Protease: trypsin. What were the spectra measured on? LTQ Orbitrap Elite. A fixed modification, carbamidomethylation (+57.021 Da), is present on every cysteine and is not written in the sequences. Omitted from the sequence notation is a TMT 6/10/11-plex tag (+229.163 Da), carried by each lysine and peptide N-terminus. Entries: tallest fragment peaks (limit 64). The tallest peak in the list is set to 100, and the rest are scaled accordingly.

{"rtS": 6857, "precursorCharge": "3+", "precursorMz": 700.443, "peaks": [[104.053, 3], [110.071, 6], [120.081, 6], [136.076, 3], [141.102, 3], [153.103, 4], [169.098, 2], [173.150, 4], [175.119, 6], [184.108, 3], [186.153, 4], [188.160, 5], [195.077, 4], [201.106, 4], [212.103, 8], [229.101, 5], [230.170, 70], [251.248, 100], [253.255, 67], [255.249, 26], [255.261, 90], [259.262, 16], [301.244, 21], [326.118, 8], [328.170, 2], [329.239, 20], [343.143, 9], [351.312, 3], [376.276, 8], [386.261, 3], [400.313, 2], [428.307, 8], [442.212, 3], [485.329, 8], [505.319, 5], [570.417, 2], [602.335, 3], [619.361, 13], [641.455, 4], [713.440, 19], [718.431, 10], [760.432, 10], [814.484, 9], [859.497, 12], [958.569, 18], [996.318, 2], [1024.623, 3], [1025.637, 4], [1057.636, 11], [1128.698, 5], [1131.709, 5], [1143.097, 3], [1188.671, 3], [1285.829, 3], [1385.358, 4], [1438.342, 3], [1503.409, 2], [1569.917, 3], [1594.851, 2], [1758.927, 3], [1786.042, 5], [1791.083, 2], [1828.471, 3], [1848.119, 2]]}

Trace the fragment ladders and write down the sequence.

The precursor has m/z 700.443 and charge 3+, which gives a neutral mass of 2098.307 Da.

y series, read from the C-terminus, starting from water plus a proton (19.018):
y1 376.276: +357.258 = K(+229.16)
y2 505.319: +129.043 = E
y3 619.361: +114.042 = N
y4 718.431: +99.070 = V
y? 1285.829: +567.398 = an unassigned stretch
Spacing between the final y ion and MH+: 813.49 = an unassigned stretch

The b series is read from the N-terminus and starts from a proton (1.007):
b1 329.239: +328.232 = V with the terminal +229.16
b2 428.307: +99.068 = V
b3 485.329: +57.022 = G
b5 713.440: +228.111 = perhaps D + L/I, or E + V, or M + P (order unknown)
b6 814.484: +101.044 = T
b8 1024.623: +210.139 = perhaps L/I + P (order unknown)

Across the two ladders, b 1024.623 to the complement of y 718.431: 357.27 = K(+229.16)

So far the sequence reads VVG<gap 228.111>T<gap 210.139>KVNEK, with masses in place of the unread parts.

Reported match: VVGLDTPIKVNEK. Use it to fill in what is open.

228.111 Da is LD, whose residues add up to 228.111.
210.139 Da is PI, whose residues add up to 210.137.
The whole peptide comes to 2098.297 Da, against 2098.307 measured.

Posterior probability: 0.99
Peak annotations:
* 230.17 = whole tag
* 301.24 = a1
* 329.24 = b1
* 376.28 = y1
* 400.31 = a2
* 428.31 = b2
* 485.33 = b3
* 505.32 = y2
* 602.34 = y3-NH3
* 619.36 = y3
* 713.44 = b5
* 718.43 = y4
* 814.48 = b6
* 1024.62 = b8
* 1285.83 = y7